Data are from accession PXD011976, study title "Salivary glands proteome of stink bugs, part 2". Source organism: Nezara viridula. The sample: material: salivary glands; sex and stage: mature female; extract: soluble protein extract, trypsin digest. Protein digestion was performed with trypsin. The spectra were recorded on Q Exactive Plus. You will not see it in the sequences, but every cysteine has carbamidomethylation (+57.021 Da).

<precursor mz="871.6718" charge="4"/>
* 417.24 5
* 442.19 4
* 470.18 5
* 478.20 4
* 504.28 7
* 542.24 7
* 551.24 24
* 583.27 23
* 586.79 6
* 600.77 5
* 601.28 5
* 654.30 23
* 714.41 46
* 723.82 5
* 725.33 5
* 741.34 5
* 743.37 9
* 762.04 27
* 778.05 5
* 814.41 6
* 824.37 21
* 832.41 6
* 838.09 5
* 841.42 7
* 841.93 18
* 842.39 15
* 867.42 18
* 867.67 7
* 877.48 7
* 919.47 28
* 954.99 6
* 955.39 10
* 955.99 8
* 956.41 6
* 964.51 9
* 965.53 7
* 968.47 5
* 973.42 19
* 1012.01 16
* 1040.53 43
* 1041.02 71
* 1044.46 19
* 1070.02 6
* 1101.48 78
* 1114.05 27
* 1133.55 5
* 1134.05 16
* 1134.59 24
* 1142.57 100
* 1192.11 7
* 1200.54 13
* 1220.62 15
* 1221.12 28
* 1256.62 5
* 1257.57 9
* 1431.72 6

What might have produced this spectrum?
SNMHLASTMAGVGFGNAGVHLCHGLSYPISGNVK
Probability: 99%
Close rivals: none

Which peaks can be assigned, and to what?
417.24  y4+
504.28  y5+
714.41  y7+
877.48  y8+
964.51  y9+
1431.72  y13+
841.42  y15++
919.47  y17++
954.99  y18++
1012.01  y19++
1040.53  y20++
1114.05  y21++
1142.57  y22++
762.04  y22+++
1192.11  y23++
1220.62  y24++
470.18  b4+
583.27  b5+
654.30  b6+
741.34  b7+
842.39  b8+
973.42  b9+
1044.46  b10+
1101.48  b11+
551.24  b11++
1200.54  b12+
600.77  b12++
1257.57  b13+
832.41  y15-H2O++
1133.55  y22-H2O++
1134.05  y22-NH3++
824.37  b8-H2O+
478.20  b9-H2O++
542.24  b11-H2O++
442.19  a4+
867.42  parent-NH3++++
867.67  parent-NH3++++ isotope
1041.02  y20++ isotope
1221.12  y24++ isotope